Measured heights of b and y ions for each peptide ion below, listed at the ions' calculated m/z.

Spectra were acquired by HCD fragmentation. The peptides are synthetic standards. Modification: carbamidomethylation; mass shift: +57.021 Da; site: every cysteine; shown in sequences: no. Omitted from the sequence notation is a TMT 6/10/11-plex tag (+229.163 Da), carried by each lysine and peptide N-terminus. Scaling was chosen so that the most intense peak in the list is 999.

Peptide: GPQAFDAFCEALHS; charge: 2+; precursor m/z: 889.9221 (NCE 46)
243.109 480 y2
287.192 290 b1
356.193 20 y3
384.244 50 b2
512.303 599 b3
583.340 699 b4
730.409 160 b5
845.435 999 b6
916.473 400 b7
1063.541 110 b8
1223.572 30 b9
1352.614 30 b10

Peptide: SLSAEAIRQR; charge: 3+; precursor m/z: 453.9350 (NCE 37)
175.119 719 y1
303.178 260 y2
317.202 290 b1
322.204 609 y5²⁺
430.286 500 b2
459.279 50 y3
465.759 150 y8²⁺
517.318 999 b3
522.301 230 y9²⁺
529.314 150 b8²⁺
572.363 50 y4
588.355 949 b4
643.400 60 y5
717.398 989 b5
772.442 100 y6
788.435 400 b6
843.480 60 y7
901.519 50 b7
930.512 130 y8

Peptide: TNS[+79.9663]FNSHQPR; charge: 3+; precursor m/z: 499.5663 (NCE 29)
175.119 500 y1
269.148 659 y4²⁺
272.172 999 y2
312.664 420 y5²⁺
369.686 230 y6²⁺
400.230 859 y3
443.220 360 y7²⁺
445.261 220 b2
537.289 769 y4
549.234 90 b7²⁺
624.321 729 y5
738.364 470 y6

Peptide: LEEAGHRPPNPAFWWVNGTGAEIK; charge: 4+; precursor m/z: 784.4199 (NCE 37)
343.254 70 b1
376.276 659 y1
444.240 60 b10³⁺
472.297 50 b2
476.591 50 b11³⁺
489.360 500 y2
500.270 140 b12³⁺
511.783 60 b7²⁺
549.293 70 b13³⁺
601.339 60 b3
611.320 60 b14³⁺
618.402 330 y3
652.364 20 y10²⁺
665.857 310 b10²⁺
672.377 40 b4
673.346 40 b15³⁺
689.440 170 y4
706.369 20 b16³⁺
714.383 50 b11²⁺
729.398 50 b5
746.461 420 y5
749.902 480 b12²⁺
763.390 20 b18³⁺
823.436 999 b13²⁺
847.509 90 y6
866.457 30 b6
902.983 250 y14²⁺
904.530 150 y7
916.476 759 b14²⁺
931.475 30 y23³⁺
1009.515 300 b15²⁺
1018.573 180 y8
1022.558 60 b7
1059.050 90 b16²⁺
1116.071 40 b17²⁺
1117.641 50 y9
1144.582 20 b18²⁺
1330.707 20 b10
1645.865 10 b13

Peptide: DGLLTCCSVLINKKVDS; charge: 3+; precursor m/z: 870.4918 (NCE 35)
345.197 999 b1
402.219 326 b2
515.303 799 b3
517.834 147 y5²⁺
574.856 210 y6²⁺
628.387 831 b4
631.398 210 y7²⁺
677.403 263 y4
687.940 294 y8²⁺
729.434 515 b5
737.474 84 y9²⁺
780.990 95 y10²⁺
861.005 84 y11²⁺
889.465 200 b6
967.036 63 b13²⁺
991.544 189 y13²⁺
1034.661 95 y5
1048.086 95 y14²⁺
1133.139 95 y16²⁺
1136.528 200 b8
1148.704 368 y6
1235.596 179 b9
1261.788 189 y7
1348.680 137 b10
1374.872 105 y8

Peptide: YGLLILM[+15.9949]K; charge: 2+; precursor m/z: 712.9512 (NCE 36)
376.276 390 y1
393.234 390 b1
450.255 340 b2
523.311 110 y2
563.339 719 b3
636.395 140 y3
676.423 999 b4
749.479 80 y4
789.507 779 b5
862.563 60 y5
902.591 430 b6
975.647 30 y6
1032.669 70 y7
1049.627 20 b7

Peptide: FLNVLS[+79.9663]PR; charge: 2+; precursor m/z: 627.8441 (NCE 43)
175.119 759 y1
272.172 999 y2
377.239 430 b1
490.323 290 b2
604.366 889 b3
703.434 350 b4
816.518 70 b5